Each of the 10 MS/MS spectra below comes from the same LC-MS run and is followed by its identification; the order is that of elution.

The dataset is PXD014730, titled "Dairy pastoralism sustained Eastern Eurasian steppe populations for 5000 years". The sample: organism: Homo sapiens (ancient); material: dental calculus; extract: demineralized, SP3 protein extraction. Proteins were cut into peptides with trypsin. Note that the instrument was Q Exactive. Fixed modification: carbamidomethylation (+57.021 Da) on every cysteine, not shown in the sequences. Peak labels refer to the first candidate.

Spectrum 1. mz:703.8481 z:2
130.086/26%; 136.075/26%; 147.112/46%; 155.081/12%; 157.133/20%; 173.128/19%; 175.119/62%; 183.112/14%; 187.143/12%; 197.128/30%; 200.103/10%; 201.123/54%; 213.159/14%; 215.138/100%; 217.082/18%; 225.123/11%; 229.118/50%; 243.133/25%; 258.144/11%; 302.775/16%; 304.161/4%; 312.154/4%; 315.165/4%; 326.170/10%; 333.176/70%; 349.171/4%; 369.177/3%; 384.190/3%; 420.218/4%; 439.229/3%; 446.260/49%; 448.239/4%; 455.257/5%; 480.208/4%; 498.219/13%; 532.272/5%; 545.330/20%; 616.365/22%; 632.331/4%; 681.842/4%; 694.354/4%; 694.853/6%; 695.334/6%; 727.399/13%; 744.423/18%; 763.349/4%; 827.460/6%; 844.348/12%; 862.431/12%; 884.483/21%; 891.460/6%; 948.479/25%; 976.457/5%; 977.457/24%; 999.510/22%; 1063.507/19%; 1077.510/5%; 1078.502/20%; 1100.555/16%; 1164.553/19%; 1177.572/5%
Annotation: 147.112 y1 +K | 333.176 y3 +GE | 446.260 y4 +I | 545.330 y5 +V | 616.365 y6 +A | 744.423 y7 +Q | 891.460 y8 +M[+15.9949] | 948.479 y9 +G | 1063.507 y10 +D | 1164.553 y11 +T | 243.133 b2 +EL | 130.086 y1-NH3 | 258.144 y2-H2O | 315.165 y3-H2O | 727.399 y7-NH3 | 827.460 y8-CH4SO | 884.483 y9-CH4SO | 999.510 y10-CH4SO | 1100.555 y11-CH4SO | 225.123 b2-H2O | 326.170 b3-H2O | 498.219 b5-H2O | 844.348 b8-H2O | 215.138 a2 | 695.334 precursor-NH3^2+ | 200.103 int. QA | 213.159 int. VI | 217.082 int. TD
Rank 1: ELTDGM[+15.9949]QAVIGEK
Estimated confidence: 0.99
Close rivals: none found

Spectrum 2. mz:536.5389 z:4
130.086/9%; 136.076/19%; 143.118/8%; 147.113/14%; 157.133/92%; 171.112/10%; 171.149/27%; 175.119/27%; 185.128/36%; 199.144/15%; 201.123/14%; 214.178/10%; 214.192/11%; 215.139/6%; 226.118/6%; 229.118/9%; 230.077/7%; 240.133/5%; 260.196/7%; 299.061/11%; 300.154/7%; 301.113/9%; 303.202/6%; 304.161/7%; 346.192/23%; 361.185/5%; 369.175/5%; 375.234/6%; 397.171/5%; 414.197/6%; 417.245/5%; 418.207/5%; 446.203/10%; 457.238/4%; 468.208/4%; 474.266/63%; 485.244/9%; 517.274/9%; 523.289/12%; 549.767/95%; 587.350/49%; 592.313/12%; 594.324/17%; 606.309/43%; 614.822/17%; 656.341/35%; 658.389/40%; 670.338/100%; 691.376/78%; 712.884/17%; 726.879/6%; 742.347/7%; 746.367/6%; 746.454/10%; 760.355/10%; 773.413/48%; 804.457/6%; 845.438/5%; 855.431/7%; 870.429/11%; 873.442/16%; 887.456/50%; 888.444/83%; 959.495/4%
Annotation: 147.113 y1 +K | 303.202 y3 +GV | 523.289 y5 +GY | 594.324 y6 +A | 691.376 y7 +P | 346.192 y7^2+ | 804.457 y8 +I | 485.244 b9^2+ | 549.767 b10^2+ +E | 606.309 b11^2+ +I | 670.338 b12^2+ +Q | 726.879 b13^2+ +I | 517.274 b14^3+ +P | 130.086 y1-NH3 | 226.118 int. PAG | 446.203 int. PAGYG | 136.076 immonium Y
Rank 1: TGRNPRTGEEIQIPAGYGVK
Estimated confidence: 0.90
Close rivals: none found

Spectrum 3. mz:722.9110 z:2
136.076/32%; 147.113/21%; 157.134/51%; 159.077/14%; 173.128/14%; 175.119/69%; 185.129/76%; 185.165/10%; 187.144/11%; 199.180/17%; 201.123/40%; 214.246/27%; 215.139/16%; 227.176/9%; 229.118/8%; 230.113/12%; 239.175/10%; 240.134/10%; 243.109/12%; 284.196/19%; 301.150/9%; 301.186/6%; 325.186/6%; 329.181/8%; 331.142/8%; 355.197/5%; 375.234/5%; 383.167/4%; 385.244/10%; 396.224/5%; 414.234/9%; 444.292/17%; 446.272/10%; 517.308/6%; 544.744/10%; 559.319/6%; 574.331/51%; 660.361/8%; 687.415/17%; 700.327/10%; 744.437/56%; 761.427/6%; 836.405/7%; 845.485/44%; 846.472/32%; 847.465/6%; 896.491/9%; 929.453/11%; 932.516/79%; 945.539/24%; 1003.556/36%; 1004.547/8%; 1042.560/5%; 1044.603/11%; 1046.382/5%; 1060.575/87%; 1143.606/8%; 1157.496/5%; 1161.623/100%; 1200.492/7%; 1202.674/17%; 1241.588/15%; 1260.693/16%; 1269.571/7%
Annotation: 175.119 y1 +R | 375.234 y3 +TV | 446.272 y4 +A | 517.308 y5 +A | 574.331 y6 +G | 687.415 y7 +I | 744.437 y8 +G | 845.485 y9 +T | 932.516 y10 +S | 1003.556 y11 +A | 1060.575 y12 +G | 1161.623 y13 +T | 1260.693 y14 +V | 185.129 b2 +AL | 284.196 b3 +V | 385.244 b4 +T | 1042.560 y12-H2O | 1143.606 y13-H2O | 157.134 a2 | 159.077 int. TG | 173.128 int. VT-CO | 201.123 int. VT | 230.113 int. TGA | 301.150 int. GAAT | 329.181 int. VTGA
Rank 1: ALVTGASTGIGAATVR
Estimated confidence: 0.99
Close rivals: none found

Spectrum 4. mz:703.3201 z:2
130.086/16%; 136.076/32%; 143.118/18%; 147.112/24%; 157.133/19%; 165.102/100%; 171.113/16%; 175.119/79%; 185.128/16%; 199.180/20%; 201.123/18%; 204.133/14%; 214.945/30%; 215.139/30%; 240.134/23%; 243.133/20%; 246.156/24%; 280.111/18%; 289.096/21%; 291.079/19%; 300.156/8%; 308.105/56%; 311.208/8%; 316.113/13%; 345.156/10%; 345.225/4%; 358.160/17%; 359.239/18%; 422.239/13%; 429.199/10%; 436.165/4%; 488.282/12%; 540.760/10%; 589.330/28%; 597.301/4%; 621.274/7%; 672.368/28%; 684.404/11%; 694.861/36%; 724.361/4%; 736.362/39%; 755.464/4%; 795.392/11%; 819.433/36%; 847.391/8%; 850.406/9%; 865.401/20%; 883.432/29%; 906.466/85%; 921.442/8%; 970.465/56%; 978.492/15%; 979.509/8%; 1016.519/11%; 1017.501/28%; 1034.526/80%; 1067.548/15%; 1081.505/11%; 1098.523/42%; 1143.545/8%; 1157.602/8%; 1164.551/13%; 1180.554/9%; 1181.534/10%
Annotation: 175.119 y1 +R | 246.156 y2 +A | 359.239 y3 +L | 488.282 y4 +E | 589.330 y5 +T | 736.362 y6 +M[+15.9949] | 883.432 y7 +F | 970.465 y8 +S | 1098.523 y9 +Q | 308.105 b2 +FC | 436.165 b3 +Q | 672.368 y6-CH4SO | 819.433 y7-CH4SO | 906.466 y8-CH4SO | 1034.526 y9-CH4SO | 1081.505 y9-NH3 | 540.760 y9-H2O^2+ | 280.111 a2
Rank 1: FCQSFM[+15.9949]TELAR
Estimated confidence: 0.99
Close rivals: none found

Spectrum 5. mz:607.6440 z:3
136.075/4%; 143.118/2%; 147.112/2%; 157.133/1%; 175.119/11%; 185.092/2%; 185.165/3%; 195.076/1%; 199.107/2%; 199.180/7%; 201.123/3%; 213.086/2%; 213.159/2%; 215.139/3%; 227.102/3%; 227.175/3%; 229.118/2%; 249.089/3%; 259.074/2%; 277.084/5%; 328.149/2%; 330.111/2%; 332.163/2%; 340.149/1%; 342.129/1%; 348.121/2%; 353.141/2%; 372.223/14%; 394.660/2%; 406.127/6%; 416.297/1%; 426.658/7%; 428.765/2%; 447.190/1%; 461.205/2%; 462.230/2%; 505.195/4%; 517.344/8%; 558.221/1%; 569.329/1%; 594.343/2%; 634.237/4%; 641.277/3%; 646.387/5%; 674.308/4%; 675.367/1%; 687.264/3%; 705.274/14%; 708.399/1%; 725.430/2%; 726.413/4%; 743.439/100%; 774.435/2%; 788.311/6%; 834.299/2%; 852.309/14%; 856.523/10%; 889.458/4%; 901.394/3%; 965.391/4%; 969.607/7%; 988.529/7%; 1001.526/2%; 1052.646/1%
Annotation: 175.119 y1 +R | 416.297 y3 +LK | 517.344 y4 +T | 646.387 y5 +E | 743.439 y6 +P | 372.223 y6^2+ | 856.523 y7 +L | 428.765 y7^2+ | 969.607 y8 +L | 594.343 y10^2+ +AM[+15.9949] | 708.399 y12^2+ +VE | 277.084 b2 +M[+15.9949]E | 406.127 b3 +E | 505.195 b4 +V | 634.237 b5 +E | 705.274 b6 +A | 852.309 b7 +M[+15.9949] | 965.391 b8 +L | 725.430 y6-H2O | 726.413 y6-NH3 | 1052.646 y9-CH4SO | 213.086 b2-CH4SO | 259.074 b2-H2O | 342.129 b3-CH4SO | 641.277 b6-CH4SO | 687.264 b6-H2O | 788.311 b7-CH4SO | 834.299 b7-H2O | 901.394 b8-CH4SO | 249.089 a2 | 199.107 int. PE-CO | 199.180 int. LL-CO | 201.123 int. EV-CO | 215.139 int. TL | 227.102 int. PE | 227.175 int. LL | 229.118 int. EV | 328.149 int. PET | 330.111 int. EAM[+15.9949]-H2O | 332.163 int. AM[+15.9949]L | 348.121 int. EAM[+15.9949] | 447.190 int. VEAM[+15.9949] | 461.205 int. EAM[+15.9949]L | 569.329 int. PETLK
Rank 1: M[+15.9949]EEVEAM[+15.9949]LLPETLKR
Estimated confidence: 0.99
Close rivals: none found

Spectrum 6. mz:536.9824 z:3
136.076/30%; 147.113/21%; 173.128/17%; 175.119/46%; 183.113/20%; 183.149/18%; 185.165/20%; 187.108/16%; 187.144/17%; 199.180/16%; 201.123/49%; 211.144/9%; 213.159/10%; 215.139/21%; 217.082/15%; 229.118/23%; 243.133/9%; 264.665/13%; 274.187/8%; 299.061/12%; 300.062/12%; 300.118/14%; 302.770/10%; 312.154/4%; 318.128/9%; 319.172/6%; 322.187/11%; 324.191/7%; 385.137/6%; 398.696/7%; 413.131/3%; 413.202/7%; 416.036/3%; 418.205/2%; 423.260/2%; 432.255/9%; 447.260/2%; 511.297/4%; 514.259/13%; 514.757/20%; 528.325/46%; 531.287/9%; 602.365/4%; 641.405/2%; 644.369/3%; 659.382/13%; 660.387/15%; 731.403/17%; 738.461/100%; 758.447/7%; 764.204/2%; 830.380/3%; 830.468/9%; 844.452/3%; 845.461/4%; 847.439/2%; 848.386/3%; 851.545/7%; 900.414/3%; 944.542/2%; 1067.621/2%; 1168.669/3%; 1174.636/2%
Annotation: 175.119 y1 +R | 528.325 y5 | 264.665 y5^2+ | 641.405 y6 +I | 738.461 y7 +P | 851.545 y8 +L | 1067.621 y10 +DT | 1168.669 y11 +T | 229.118 b2 +EV | 511.297 y5-NH3 | 324.191 b3-H2O | 423.260 b4-H2O | 201.123 a2 | 300.118 int. TDT-H2O | 318.128 int. TDT
Rank 1: EVIVTDTLPIPAGKR
Estimated confidence: 0.99
Close rivals: none found

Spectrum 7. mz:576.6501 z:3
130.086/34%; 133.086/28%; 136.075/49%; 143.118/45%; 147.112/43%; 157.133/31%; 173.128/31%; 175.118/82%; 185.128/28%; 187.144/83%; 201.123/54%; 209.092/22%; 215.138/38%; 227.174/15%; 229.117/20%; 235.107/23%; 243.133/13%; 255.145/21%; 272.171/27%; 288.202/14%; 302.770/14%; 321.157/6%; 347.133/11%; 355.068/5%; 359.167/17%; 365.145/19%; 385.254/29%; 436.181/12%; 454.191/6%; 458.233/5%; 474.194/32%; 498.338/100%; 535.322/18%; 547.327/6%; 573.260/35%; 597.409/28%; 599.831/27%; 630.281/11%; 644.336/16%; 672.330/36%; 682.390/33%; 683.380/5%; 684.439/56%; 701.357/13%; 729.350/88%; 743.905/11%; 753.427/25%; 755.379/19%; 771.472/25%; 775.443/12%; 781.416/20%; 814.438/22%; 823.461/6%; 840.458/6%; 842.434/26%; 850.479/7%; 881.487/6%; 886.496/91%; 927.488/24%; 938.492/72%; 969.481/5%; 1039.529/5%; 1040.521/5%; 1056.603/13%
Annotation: 175.118 y1 +R | 272.171 y2 +P | 385.254 y3 +L | 498.338 y4 +I | 597.409 y5 +V | 684.439 y6 +S | 771.472 y7 +S | 886.496 y8 +D | 1056.603 y10 +GL | 359.167 b3 +SRD | 474.194 b4 +D | 573.260 b5 +V | 672.330 b6 +V | 729.350 b7 +G | 842.434 b8 +L | 255.145 y2-NH3 | 644.336 a6 | 701.357 a7 | 814.438 a8 | 201.123 int. LD-CO | 227.174 int. IL | 229.117 int. LD
Rank 1: SRDDVVGLDSSVILPR
Estimated confidence: 0.99
Close rivals: none found

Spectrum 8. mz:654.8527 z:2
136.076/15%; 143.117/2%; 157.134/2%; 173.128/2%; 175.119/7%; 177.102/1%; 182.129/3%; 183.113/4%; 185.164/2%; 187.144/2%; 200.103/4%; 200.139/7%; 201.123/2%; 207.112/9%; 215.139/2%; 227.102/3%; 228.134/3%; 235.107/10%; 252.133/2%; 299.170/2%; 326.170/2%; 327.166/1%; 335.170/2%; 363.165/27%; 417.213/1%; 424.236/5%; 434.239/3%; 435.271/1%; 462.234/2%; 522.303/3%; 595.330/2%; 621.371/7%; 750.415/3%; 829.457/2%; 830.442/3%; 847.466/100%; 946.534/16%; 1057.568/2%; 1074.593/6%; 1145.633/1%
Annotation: 175.119 y1 +R | 435.271 y3 +FL | 522.303 y4 +S | 621.371 y5 +V | 750.415 y6 +E | 847.466 y7 +P | 424.236 y7^2+ | 946.534 y8 +V | 1074.593 y9 +Q | 1145.633 y10 +A | 235.107 b2 +YA | 363.165 b3 +Q | 462.234 b4 +V | 829.457 y7-H2O | 830.442 y7-NH3 | 1057.568 y9-NH3 | 207.112 a2 | 335.170 a3 | 434.239 a4 | 200.103 int. AQ | 200.139 int. QV-CO | 227.102 int. PE | 228.134 int. QV | 299.170 int. AQV | 326.170 int. VPE | 136.076 immonium Y
Rank 1: YAQVPEVSFLR
Estimated confidence: 0.99
Close rivals: none found

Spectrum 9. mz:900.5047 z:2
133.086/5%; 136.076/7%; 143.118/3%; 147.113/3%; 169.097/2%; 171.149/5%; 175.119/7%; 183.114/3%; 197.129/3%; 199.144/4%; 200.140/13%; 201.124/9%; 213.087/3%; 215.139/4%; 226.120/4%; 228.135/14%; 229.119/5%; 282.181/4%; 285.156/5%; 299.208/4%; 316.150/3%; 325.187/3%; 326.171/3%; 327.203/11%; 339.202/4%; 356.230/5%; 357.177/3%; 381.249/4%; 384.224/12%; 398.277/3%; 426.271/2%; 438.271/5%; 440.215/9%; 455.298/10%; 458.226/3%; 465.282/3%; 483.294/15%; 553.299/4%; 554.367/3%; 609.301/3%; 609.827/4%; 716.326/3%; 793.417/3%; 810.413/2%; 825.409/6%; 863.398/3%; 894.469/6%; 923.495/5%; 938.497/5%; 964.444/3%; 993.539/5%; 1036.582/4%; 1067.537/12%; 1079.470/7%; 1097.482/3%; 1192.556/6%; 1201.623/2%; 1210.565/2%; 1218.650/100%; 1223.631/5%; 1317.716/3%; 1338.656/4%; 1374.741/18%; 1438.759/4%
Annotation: 175.119 y1 +R | 609.301 y5 | 793.417 y7 +AI | 894.469 y8 +T | 993.539 y9 +V | 1218.650 y11 +PQ | 609.827 y11^2+ | 1317.716 y12 +V | 1374.741 y13 +G | 199.144 b2 +VV | 327.203 b4 +AG | 426.271 b5 +V | 483.294 b6 +G | 1201.623 y11-NH3 | 465.282 b6-H2O | 171.149 a2 | 299.208 a4 | 398.277 a5 | 455.298 a6 | 183.114 int. VT-H2O | 197.129 int. VP | 200.140 int. QV-CO | 201.124 int. VT | 226.120 int. PQ | 228.135 int. QV | 285.156 int. AGVG | 325.187 int. VPQ | 136.076 immonium Y
Rank 1: VVAGVGVPQVTAIYEAAR
Estimated confidence: 0.99
Close rivals: none found

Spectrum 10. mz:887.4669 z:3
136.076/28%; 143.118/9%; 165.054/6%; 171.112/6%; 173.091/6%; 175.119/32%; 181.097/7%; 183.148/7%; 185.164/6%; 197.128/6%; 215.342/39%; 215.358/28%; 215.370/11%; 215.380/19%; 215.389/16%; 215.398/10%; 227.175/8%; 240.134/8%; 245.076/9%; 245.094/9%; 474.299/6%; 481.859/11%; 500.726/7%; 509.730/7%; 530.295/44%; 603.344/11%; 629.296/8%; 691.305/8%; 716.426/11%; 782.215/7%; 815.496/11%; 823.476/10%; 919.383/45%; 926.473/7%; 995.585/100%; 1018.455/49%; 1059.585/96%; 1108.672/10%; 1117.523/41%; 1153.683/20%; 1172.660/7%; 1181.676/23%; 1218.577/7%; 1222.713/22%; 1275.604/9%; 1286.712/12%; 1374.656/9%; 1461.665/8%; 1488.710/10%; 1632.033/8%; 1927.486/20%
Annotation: 175.119 y1 +R | 474.299 y4 +VLS | 603.344 y5 +E | 716.426 y6 +I | 815.496 y7 +V | 1059.585 y9 +PM[+15.9949] | 530.295 y9^2+ | 1172.660 y10 +L | 1286.712 y11 +N | 919.383 b9 | 1018.455 b10 +V | 509.730 b10^2+ | 1117.523 b11 +V | 1218.577 b12 +T | 1275.604 b13 +G | 1374.656 b14 +V | 1488.710 b15 +N | 995.585 y9-CH4SO | 1108.672 y10-CH4SO | 1222.713 y11-CH4SO | 500.726 b10-H2O^2+ | 629.296 b13-H2O^2+ | 245.094 int. PM[+15.9949]
Rank 1: FAAGRDDADVVTGVNLPM[+15.9949]VIEVLSR
Estimated confidence: 0.99
Close rivals: none found